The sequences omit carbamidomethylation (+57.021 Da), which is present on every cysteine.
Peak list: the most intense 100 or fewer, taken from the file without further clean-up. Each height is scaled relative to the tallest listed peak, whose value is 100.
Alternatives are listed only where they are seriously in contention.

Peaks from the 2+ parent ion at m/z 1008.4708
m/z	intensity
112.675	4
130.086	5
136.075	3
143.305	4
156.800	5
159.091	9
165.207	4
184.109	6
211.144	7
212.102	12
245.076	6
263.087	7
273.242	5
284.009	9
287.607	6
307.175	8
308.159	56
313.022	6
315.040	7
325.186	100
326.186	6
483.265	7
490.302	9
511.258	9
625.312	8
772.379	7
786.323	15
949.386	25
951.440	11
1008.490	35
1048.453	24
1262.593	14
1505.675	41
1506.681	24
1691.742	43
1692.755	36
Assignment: NPIWNETLVYHGITDED 99%
Mods: none
Elemental formula: C90H130N22O31
Theoretical neutral mass: 2014.9272 Da
Fragment ions:
| m/z | ion |
|---|---|
| 325.186 | b3 |
| 308.159 | b3-NH3 |
| 1691.742 | y14 |
| 1505.675 | y13 |
| 1692.755 | y14 iso1 |
| 949.386 | y8 |
| 1506.681 | y13 iso1 |
| 1048.453 | y9 |
| 786.323 | y7 |
| 1262.593 | y11 |
| 212.102 | b2 |
| 951.440 | y16 2+ |
| 159.091 | Imm-W |
| 511.258 | b4 |
| 625.312 | b5 |
| 307.175 | b3-H2O |
| 211.144 | int. PI |
| 263.087 | y2 |
| 326.186 | b3 iso1 |
| 184.109 | a2 |
| 245.076 | y2-H2O |
| 136.075 | Imm-Y |

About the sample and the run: Source species: Homo sapiens. These are HCD spectra.